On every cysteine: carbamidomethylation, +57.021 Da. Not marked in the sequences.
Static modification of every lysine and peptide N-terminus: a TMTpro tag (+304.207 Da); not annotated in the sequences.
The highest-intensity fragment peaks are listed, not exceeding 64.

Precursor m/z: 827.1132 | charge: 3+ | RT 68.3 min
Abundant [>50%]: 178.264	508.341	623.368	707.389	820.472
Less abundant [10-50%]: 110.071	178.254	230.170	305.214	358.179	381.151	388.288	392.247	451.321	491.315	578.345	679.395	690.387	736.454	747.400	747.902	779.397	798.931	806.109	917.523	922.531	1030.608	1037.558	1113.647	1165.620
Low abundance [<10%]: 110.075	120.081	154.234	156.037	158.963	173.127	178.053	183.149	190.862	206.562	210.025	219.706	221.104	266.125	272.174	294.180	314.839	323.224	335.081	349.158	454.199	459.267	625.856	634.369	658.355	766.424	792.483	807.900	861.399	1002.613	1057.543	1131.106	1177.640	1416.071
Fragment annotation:
- 451.321: y1 +K
- 508.341: y2 +G
- 623.368: y3 +N[+0.9840]
- 736.454: y4 +L
- 922.531: y5 +W
- 1037.558: y6 +D
- 1165.620: y7 +Q
- 392.247: b1 +S
- 491.315: b2 +V
- 578.345: b3 +S
- 707.389: b4 +E
- 820.472: b5 +L
- 917.523: b6 +P
- 1030.608: b7 +I
- 1177.640: b8 +M[+15.9949]
- 779.397: b11++ +HQD
- 1113.647: b8-CH4SO
- 679.395: a4
- 792.483: a5
- 1002.613: a7
- 266.125: int(HQ)
- 358.179: int(PIM[+15.9949])
- 381.151: int(HQD)
- 110.071: imm. H
- 305.214: whole tag
Proposed sequence: SVSELPIM[+15.9949]HQDWLN[+0.9840]GK (95%)
PTMs: oxidation on M8 and deamidation on N14; Chemical formula: C98[13C]14H177N23[15N]4O33S; Monoisotopic mass: 2478.3074 Da; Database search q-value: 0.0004; Precursor neutral mass: 2478.318 Da

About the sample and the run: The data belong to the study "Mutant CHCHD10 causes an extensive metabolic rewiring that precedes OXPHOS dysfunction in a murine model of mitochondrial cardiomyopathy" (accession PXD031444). Origin (species): Mus musculus. Recorded for this sample: material: heart. The digestion used trypsin. The mass spectrometer used was Orbitrap Fusion Lumos, with HCD as the fragmentation method.